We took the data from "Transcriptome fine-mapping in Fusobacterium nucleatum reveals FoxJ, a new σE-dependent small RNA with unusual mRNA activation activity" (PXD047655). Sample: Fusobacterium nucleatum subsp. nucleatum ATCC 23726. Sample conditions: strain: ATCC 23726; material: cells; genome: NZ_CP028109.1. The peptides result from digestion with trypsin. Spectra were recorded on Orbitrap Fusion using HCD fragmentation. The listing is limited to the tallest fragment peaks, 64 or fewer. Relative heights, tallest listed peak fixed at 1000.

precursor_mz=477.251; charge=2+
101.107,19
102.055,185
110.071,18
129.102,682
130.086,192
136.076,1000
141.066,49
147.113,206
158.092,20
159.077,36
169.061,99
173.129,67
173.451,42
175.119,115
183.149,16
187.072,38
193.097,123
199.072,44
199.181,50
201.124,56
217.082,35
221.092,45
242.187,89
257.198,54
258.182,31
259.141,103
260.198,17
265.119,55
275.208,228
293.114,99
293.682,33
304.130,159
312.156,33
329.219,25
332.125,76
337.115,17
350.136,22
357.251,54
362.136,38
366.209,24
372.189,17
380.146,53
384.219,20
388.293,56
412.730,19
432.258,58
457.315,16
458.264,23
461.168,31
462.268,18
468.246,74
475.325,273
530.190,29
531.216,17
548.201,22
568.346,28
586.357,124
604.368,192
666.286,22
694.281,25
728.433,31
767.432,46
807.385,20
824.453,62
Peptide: EGYESLKK
Certainty: firm
Molecular formula: C42H68N10O15; Share of listed intensity explained: 83%; Protein's organism: Fusobacterium nucleatum; Measured neutral mass: 952.487 Da
Peak labels: K immonium = 101.107, a1 = 102.055, y1-H2O = 129.102, y1-NH3 = 130.086, Y immonium = 136.076, y1 = 147.113, a2 = 159.077, b2-H2O = 169.061, int. SL-CO = 173.129, b2 = 187.072, int. GY-CO = 193.097, int. ES-H2O = 199.072, int. SL = 201.124, int. ES = 217.082, int. GY = 221.092, int. LK = 242.187, y2-H2O = 257.198, y2-NH3 = 258.182, int. YE-CO = 265.119, y2 = 275.208, int. YE = 293.114, y5-H2O(2+) = 293.682, int. SLK = 329.219, b3-H2O = 332.125, b3 = 350.136, int. YES-H2O = 362.136, int. YES = 380.146, y6(2+) = 384.219, y3 = 388.293, y7(2+) = 412.730, y4-H2O = 457.315, int. ESLK = 458.264, b4-H2O = 461.168, p-H2O(2+) = 468.246, y4 = 475.325, b5-H2O = 548.201, y5-H2O = 586.357, y5 = 604.368, y6 = 767.432, b7 = 807.385, y7 = 824.453